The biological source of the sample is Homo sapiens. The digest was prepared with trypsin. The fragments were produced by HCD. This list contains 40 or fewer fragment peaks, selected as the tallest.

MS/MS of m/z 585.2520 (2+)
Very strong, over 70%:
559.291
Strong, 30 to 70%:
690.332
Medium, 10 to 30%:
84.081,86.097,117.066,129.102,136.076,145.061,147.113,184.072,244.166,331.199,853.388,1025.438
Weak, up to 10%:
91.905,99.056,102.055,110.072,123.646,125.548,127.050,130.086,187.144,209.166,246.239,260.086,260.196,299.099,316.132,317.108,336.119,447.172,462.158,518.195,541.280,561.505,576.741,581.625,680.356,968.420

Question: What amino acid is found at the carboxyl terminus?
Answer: Lysine [K].

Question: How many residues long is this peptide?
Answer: The peptide has 11 residues.

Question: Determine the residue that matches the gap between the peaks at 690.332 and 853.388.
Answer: The peaks are 163.056 apart, matching tyrosine (Y) with residue mass 163.063.

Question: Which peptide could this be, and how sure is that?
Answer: GSGDYMPMSPK (confident)

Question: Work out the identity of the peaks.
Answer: y1+ = 147.113; y2+ = 244.166; y3+ = 331.199; y5+ = 559.291; y6+ = 690.332; y7+ = 853.388; y8+ = 968.420; y9+ = 1025.438; b2+ = 145.061; b4+ = 317.108; y1-H2O+ = 129.102; y1-NH3+ = 130.086; y5-H2O+ = 541.280; b2-H2O+ = 127.050; b3-H2O+ = 184.072; b4-H2O+ = 299.099; b5-H2O+ = 462.158; a2+ = 117.066; parent-NH3++ = 576.741; internal SGD = 260.086; internal PMS = 316.132; internal GDY = 336.119; internal MPMS = 447.172; immonium K-NH3 = 84.081; immonium Y = 136.076

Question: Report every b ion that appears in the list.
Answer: b2 and b4.